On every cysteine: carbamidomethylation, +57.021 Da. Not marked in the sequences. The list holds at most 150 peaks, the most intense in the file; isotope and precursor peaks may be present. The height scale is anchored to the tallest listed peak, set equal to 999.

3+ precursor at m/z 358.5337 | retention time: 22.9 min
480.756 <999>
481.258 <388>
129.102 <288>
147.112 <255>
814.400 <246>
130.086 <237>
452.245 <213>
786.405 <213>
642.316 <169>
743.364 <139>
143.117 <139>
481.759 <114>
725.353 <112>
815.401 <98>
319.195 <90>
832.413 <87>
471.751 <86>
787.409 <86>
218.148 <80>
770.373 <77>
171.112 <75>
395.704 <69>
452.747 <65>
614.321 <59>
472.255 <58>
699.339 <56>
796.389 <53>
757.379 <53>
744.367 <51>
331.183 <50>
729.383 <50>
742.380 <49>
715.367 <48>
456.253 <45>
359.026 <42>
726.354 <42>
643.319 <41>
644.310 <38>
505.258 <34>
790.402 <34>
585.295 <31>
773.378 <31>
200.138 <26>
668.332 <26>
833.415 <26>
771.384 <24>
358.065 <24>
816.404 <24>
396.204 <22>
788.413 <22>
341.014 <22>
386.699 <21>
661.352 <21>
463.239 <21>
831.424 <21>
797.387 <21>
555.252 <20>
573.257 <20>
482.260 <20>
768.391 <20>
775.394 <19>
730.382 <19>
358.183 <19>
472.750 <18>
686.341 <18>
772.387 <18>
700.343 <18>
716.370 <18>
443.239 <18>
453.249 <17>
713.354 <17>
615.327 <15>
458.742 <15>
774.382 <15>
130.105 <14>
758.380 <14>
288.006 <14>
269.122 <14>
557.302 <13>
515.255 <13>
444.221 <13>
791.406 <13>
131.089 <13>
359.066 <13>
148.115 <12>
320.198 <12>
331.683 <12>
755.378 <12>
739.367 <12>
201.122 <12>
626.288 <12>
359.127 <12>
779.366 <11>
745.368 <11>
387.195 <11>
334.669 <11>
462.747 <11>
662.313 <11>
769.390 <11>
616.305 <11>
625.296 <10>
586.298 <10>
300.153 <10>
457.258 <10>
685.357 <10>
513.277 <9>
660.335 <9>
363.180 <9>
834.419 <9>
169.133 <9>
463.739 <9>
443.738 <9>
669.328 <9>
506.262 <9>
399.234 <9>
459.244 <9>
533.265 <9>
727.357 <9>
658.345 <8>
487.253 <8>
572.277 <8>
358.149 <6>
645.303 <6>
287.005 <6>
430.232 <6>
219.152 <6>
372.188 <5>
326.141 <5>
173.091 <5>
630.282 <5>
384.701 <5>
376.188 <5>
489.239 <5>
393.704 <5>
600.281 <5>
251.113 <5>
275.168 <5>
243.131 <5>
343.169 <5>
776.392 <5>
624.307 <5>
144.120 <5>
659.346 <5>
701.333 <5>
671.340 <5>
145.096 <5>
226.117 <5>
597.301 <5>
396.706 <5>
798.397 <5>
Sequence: LGLERGETAK (confidence 0.99)
Share of listed intensity explained: 57% | Cleavages seen: 8 of 9 | From protein: Secernin-1 (SCRN1, Q12765) | Position in protein: 115-124 | Organism: Homo sapiens | Observed mass: 1072.579 Da | Order not shown by the fragments: G6-E7
Matched peaks:
- 147.11: y1
- 218.15: y2
- 319.20: y3
- 505.26: y5
- 661.35: y6
- 331.18: y6²⁺
- 790.40: y7
- 395.70: y7²⁺
- 452.25: y8²⁺
- 480.76: y9²⁺
- 171.11: b2
- 129.10: y1-H2O
- 130.09: y1-NH3
- 200.14: y2-H2O
- 201.12: y2-NH3
- 487.25: y5-H2O
- 773.38: y7-NH3
- 386.70: y7-H2O²⁺
- 443.24: y8-H2O²⁺
- 471.75: y9-H2O²⁺
- 143.12: a2
- 145.10: int(TA-CO)
- 173.09: int(TA)
- 243.13: int(LE)
- 300.15: int(GLE)
- 343.17: int(ERG)
- 399.23: int(LER)
- 444.22: int(RGET)
- 456.25: int(GLER)
- 130.11: y1-H2O iso1
- 131.09: y1-NH3 iso1
- 144.12: a2 iso1
- 148.12: y1 iso1
- 219.15: y2 iso1
- 320.20: y3 iso1
- 331.68: y6²⁺ iso1
- 396.20: y7²⁺ iso1
- 396.71: y7²⁺ iso2
- 443.74: y8-H2O²⁺ iso1
- 452.75: y8²⁺ iso1
- 453.25: y8²⁺ iso2
- 457.26: int(GLER) iso1
- 472.26: y9-H2O²⁺ iso1
- 481.26: y9²⁺ iso1
- 481.76: y9²⁺ iso2
- 482.26: y9²⁺ iso3
- 506.26: y5 iso1
- 774.38: y7-NH3 iso1
- 791.41: y7 iso1

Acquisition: Sample: Homo sapiens. Enzymatic digestion was performed using trypsin. Fragmentation was carried out by HCD.